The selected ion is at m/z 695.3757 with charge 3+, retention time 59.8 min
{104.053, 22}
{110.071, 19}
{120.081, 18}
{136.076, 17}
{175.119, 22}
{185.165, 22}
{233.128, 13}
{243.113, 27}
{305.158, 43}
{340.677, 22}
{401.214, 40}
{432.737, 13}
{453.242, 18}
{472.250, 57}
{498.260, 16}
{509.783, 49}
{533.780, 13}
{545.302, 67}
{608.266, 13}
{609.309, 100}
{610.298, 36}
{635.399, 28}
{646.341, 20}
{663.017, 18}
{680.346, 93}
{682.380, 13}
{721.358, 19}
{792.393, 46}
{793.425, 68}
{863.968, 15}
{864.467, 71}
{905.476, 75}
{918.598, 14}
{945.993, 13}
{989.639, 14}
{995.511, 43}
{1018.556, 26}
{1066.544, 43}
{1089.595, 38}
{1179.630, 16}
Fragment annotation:
* 175.119 = y1
* 401.214 = y3
* 472.250 = y4
* 609.309 = y5
* 305.158 = y5^2
* 680.346 = y6
* 340.677 = y6^2
* 793.425 = y7
* 864.467 = y8
* 432.737 = y8^2
* 995.511 = y9
* 498.260 = y9^2
* 1066.544 = y10
* 533.780 = y10^2
* 1179.630 = y11
* 682.380 = y13^2
* 863.968 = y16^2
* 663.017 = y18^3
* 608.266 = b5
* 721.358 = b6
* 792.393 = b7
* 905.476 = b8
* 1018.556 = b9
* 1089.595 = b10
* 104.053 = M immonium
* 110.071 = H immonium
* 136.076 = Y immonium
Peptide: PPYSYIALIAMAIAHAPER - 0.90
Mods: none
Formula: C97H150N24O25S
Calculated monoisotopic mass: 2083.0925 Da
Precursor mass error: +6.1 ppm
Share of listed intensity explained: 74%
Bond coverage: 15 of 18
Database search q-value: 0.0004
Neutral mass: 2083.105 Da

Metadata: Sample details: run type: standard; material: synthetic tryptic peptide pool. The mass spectrometer used was Orbitrap Fusion ETD, with HCD as the fragmentation method. The sample consists of synthetic peptides.